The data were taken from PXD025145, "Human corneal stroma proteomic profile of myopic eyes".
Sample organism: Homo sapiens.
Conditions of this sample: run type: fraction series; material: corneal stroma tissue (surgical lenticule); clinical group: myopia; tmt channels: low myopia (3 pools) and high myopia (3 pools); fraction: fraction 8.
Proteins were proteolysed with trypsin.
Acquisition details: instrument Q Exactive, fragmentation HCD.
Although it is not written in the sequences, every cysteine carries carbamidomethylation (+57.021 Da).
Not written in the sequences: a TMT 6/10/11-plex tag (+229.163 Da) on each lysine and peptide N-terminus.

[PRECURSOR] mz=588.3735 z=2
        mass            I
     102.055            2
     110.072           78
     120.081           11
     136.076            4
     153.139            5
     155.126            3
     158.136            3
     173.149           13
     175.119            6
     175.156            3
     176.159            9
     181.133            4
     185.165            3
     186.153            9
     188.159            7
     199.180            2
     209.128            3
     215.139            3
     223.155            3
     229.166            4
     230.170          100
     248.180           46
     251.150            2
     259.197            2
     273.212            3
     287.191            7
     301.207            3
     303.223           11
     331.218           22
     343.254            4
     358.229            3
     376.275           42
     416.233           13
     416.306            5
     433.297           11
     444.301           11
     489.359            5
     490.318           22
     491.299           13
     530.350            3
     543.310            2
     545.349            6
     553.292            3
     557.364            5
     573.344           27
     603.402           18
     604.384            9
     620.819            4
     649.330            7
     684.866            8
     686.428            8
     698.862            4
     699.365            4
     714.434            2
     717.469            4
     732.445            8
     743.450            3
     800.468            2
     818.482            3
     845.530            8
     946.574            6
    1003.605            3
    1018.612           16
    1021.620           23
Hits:
1. TLELGGK | very high, 98%
Modifications: only the fixed ones; Calculated mass: 1174.7327 Da; Precursor error: -0.2 ppm; Matched intensity: 45%; Backbone bonds with an ion: 6 of 6; Measured neutral mass: 1174.732 Da
Peak labels: 102.055 imm(E); 230.170 cleaved tag; 303.223 a1; 331.218 b1; 376.275 y1; 416.306 a2; 433.297 y2; 444.301 b2; 490.318 y3; 545.349 a3; 573.344 b3; 603.402 y4; 686.428 b4; 714.434 y5-H2O; 732.445 y5; 743.450 b5; 800.468 b6; 845.530 y6